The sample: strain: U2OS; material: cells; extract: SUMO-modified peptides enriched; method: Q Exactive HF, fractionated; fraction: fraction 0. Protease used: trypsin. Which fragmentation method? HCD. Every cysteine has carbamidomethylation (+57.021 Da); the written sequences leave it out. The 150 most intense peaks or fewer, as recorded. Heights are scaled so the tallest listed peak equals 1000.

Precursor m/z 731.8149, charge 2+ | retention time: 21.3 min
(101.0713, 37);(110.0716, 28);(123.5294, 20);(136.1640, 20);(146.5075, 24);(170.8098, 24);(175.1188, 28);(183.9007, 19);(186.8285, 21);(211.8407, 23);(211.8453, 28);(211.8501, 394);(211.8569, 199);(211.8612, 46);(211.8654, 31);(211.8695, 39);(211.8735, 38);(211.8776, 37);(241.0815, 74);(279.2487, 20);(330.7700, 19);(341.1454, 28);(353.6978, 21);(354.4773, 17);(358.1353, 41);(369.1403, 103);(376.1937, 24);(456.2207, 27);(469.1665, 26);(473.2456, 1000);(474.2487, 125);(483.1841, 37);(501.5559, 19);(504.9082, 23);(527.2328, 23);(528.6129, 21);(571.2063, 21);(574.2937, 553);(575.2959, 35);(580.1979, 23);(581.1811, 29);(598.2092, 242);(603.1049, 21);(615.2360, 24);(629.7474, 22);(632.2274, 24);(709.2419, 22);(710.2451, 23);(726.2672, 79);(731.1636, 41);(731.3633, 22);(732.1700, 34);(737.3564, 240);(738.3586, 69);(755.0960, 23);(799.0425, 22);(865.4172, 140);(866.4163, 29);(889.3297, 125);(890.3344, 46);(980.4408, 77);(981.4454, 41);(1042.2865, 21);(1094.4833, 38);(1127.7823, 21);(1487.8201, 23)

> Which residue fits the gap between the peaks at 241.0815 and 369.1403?
Gap 128.0588: glutamine (Q), residue mass 128.0586.

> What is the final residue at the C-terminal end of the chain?
Arginine (R).

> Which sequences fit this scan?
[-17.0265]-QEQNDQYTPSNR
Conf.: 0.99

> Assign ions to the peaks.
101.0713: imm. Q, 175.1188: y1, 241.0815: b2, 341.1454: a3, 358.1353: internal QND, 369.1403: b3, 376.1937: y3, 456.2207: y4-NH3, 473.2456: y4, 474.2487: y4 iso1, 483.1841: b4, 574.2937: y5, 575.2959: y5 iso1, 580.1979: b5-H2O, 581.1811: b5-NH3, 598.2092: b5, 709.2419: b6-NH3, 726.2672: b6, 737.3564: y6, 738.3586: y6 iso1, 865.4172: y7, 866.4163: y7 iso1, 889.3297: b7, 890.3344: b7 iso1, 980.4408: y8, 981.4454: y8 iso1, 1094.4833: y9